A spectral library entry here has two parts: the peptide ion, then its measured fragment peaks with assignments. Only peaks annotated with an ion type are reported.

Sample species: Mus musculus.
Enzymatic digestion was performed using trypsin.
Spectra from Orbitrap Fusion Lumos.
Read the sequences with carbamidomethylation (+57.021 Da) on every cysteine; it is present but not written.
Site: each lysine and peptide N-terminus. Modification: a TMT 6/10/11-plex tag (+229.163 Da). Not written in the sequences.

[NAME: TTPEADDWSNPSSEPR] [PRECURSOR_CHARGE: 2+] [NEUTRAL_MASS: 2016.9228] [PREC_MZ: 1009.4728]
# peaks
productMz=272.172 | i=100 | ion=y2; productMz=230.170 | i=83 | ion=tag ion; productMz=175.119 | i=72 | ion=y1; productMz=331.218 | i=51 | ion=b1; productMz=255.145 | i=50 | ion=y2-NH3; productMz=432.266 | i=35 | ion=b2; productMz=959.451 | i=35 | ion=b7; productMz=1059.486 | i=34 | ion=y9; productMz=672.331 | i=30 | ion=y6; productMz=404.271 | i=25 | ion=a2
productMz=303.223 | i=24 | ion=a1; productMz=159.092 | i=16 | ion=imm(W); productMz=413.167 | i=13 | ion=internal-PEAD; productMz=1174.512 | i=13 | ion=y10; productMz=528.194 | i=13 | ion=internal-PEADD; productMz=158.093 | i=12 | ion=y1-NH3; productMz=1586.667 | i=11 | ion=y14; productMz=844.424 | i=10 | ion=b6; productMz=401.214 | i=10 | ion=y3; productMz=401.167 | i=8 | ion=internal-PSSE
productMz=414.254 | i=7 | ion=b2-H2O; productMz=654.323 | i=7 | ion=y6-H2O; productMz=1360.574 | i=7 | ion=y12
How sure: very high

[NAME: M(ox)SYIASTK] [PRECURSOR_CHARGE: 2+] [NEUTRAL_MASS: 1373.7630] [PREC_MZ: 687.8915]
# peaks
productMz=655.890 | i=100 | ion=parent-CH4SO^2; productMz=230.171 | i=58 | ion=tag ion; productMz=635.394 | i=24 | ion=y4; productMz=564.356 | i=23 | ion=y3; productMz=563.304 | i=22 | ion=b3-CH4SO; productMz=376.276 | i=20 | ion=y1; productMz=676.388 | i=18 | ion=b4-CH4SO; productMz=911.540 | i=15 | ion=y6; productMz=747.425 | i=14 | ion=b5-CH4SO; productMz=998.573 | i=13 | ion=y7
productMz=477.324 | i=13 | ion=y2; productMz=400.240 | i=10 | ion=b2-CH4SO; productMz=748.478 | i=8 | ion=y5; productMz=834.456 | i=7 | ion=b6-CH4SO; productMz=377.206 | i=4 | ion=b1; productMz=627.301 | i=4 | ion=b3; productMz=460.298 | i=3 | ion=y2-NH3; productMz=136.076 | i=3 | ion=imm(Y); productMz=464.238 | i=3 | ion=b2; productMz=546.346 | i=2 | ion=y3-H2O
How sure: very high

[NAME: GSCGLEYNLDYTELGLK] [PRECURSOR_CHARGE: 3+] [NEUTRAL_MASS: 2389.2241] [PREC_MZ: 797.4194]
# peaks
productMz=136.076 | i=100 | ion=imm(Y); productMz=833.403 | i=98 | ion=b6; productMz=546.382 | i=86 | ion=y3; productMz=376.276 | i=83 | ion=y1; productMz=230.171 | i=60 | ion=tag ion; productMz=704.361 | i=55 | ion=b5; productMz=591.276 | i=44 | ion=b4; productMz=659.466 | i=31 | ion=y4; productMz=489.360 | i=30 | ion=y2; productMz=1110.508 | i=28 | ion=b8
productMz=676.366 | i=28 | ion=a5; productMz=805.408 | i=20 | ion=a6; productMz=996.465 | i=18 | ion=b7; productMz=1338.620 | i=16 | ion=b10; productMz=278.114 | i=15 | ion=internal-YN; productMz=247.108 | i=14 | ion=internal-YT-H2O; productMz=788.508 | i=13 | ion=y5; productMz=228.135 | i=12 | ion=internal-NL; productMz=889.555 | i=11 | ion=y6; productMz=534.255 | i=8 | ion=b3
productMz=231.098 | i=7 | ion=internal-TE; productMz=343.161 | i=6 | ion=internal-NLD; productMz=1321.600 | i=6 | ion=b10-NH3; productMz=200.140 | i=6 | ion=internal-NL-CO; productMz=1083.515 | i=6 | ion=a8+i; productMz=1052.618 | i=6 | ion=y7; productMz=229.118 | i=6 | ion=internal-LD; productMz=374.225 | i=5 | ion=b2; productMz=213.087 | i=5 | ion=internal-TE-H2O; productMz=1082.511 | i=5 | ion=a8
productMz=237.123 | i=5 | ion=internal-YT-CO; productMz=1223.593 | i=5 | ion=b9; productMz=968.472 | i=5 | ion=a7; productMz=265.119 | i=5 | ion=internal-YT; productMz=770.498 | i=4 | ion=y5-H2O; productMz=506.259 | i=4 | ion=a3; productMz=201.124 | i=4 | ion=internal-LD-CO; productMz=1167.646 | i=4 | ion=y8; productMz=203.103 | i=4 | ion=internal-TE-CO; productMz=563.283 | i=4 | ion=a4
productMz=346.230 | i=4 | ion=a2
How sure: very high

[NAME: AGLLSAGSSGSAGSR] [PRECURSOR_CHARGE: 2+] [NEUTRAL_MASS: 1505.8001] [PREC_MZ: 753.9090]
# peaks
productMz=230.170 | i=100 | ion=tag ion; productMz=358.230 | i=60 | ion=b2; productMz=471.313 | i=56 | ion=b3; productMz=175.119 | i=44 | ion=y1; productMz=443.319 | i=42 | ion=a3; productMz=584.398 | i=41 | ion=b4; productMz=923.419 | i=40 | ion=y11; productMz=273.213 | i=30 | ion=a1; productMz=671.431 | i=28 | ion=b5; productMz=1036.499 | i=24 | ion=y12
productMz=301.208 | i=23 | ion=b1; productMz=836.388 | i=21 | ion=y10; productMz=1206.608 | i=20 | ion=y14; productMz=653.418 | i=19 | ion=b5-H2O; productMz=742.469 | i=16 | ion=b6; productMz=799.487 | i=15 | ion=b7; productMz=744.898 | i=15 | ion=parent-H2O^2; productMz=905.406 | i=15 | ion=y11-H2O; productMz=319.173 | i=14 | ion=y3; productMz=145.061 | i=11 | ion=internal-GS
productMz=302.148 | i=10 | ion=y3-NH3
How sure: very high